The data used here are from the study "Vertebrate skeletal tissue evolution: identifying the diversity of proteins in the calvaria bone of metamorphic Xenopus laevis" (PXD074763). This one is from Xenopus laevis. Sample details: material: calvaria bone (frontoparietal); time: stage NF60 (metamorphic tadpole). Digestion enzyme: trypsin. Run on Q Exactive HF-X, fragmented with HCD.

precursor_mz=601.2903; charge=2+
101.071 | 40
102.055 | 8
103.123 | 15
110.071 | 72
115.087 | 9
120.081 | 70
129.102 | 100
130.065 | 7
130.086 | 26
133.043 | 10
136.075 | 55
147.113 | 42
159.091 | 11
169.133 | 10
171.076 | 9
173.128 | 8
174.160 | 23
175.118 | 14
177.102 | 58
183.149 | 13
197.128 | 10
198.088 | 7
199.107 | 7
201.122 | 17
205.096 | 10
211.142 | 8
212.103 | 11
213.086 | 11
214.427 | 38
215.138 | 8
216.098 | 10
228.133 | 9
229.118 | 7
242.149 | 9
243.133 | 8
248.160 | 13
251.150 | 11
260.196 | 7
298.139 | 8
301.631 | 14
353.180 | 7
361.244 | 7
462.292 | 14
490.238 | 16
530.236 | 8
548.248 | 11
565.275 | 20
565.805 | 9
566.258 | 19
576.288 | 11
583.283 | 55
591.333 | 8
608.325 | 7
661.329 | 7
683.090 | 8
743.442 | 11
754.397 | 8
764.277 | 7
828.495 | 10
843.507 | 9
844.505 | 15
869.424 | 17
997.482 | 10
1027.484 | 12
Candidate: GFQDYETLTK (confidence 0.99)
Mods: none | Elemental formula: C54H80N12O19 | Precursor mass error: -0.2 ppm | Explained intensity: 44% | Bond coverage: 8 of 9
Assigned peaks: 101.07 imm(Q), 102.06 imm(E), 120.08 imm(F), 129.10 y1-H2O, 130.09 y1-NH3, 136.08 imm(Y), 147.11 y1, 177.10 a2, 205.10 b2, 248.16 y2, 361.24 y3, 462.29 y4, 490.24 y8-H2O++, 591.33 y5, 754.40 y6, 869.42 y7, 997.48 y8